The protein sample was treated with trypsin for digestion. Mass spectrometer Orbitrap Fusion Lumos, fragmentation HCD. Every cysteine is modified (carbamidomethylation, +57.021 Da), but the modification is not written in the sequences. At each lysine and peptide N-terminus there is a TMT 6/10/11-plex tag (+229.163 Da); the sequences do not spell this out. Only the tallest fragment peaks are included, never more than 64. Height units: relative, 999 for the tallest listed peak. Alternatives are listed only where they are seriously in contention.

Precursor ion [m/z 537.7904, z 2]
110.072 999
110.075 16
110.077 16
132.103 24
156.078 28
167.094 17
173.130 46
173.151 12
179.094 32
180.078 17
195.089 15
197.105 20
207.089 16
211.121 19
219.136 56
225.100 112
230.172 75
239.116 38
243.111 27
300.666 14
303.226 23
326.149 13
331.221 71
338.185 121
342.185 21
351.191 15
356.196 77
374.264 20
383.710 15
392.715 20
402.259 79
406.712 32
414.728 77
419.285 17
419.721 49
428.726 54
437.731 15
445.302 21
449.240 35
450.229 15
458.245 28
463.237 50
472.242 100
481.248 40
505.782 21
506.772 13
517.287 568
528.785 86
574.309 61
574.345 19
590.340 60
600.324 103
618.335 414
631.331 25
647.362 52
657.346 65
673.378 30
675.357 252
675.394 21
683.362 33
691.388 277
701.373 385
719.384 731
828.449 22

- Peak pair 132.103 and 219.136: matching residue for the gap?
  Difference 87.033, in line with serine (S) (residue mass 87.032).

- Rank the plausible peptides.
  TADTTHSI [0.99]

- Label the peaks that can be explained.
  110.072 (imm. H), 132.103 (y1), 197.105 (int HS-CO), 207.089 (int HS-H2O), 211.121 (int TH-CO), 219.136 (y2), 225.100 (int HS), 230.172 (whole tag), 239.116 (int TH), 303.226 (a1), 326.149 (int THS), 331.221 (b1), 338.185 (y3-H2O), 356.196 (y3), 374.264 (a2), 402.259 (b2), 419.721 (b6-H2O++), 428.726 (b6++), 463.237 (b7-H2O++), 472.242 (b7++), 517.287 (b3), 528.785 (parent-H2O++), 590.340 (a4), 600.324 (b4-H2O), 618.335 (b4), 691.388 (a5), 701.373 (b5-H2O), 719.384 (b5)

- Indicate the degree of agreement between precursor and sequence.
  +9.9 ppm, based on a calculated m/z of 537.7851.

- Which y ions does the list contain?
  y1, y2 and y3.

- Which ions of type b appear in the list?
  b1, b2, b3, b4, b5, b6 and b7.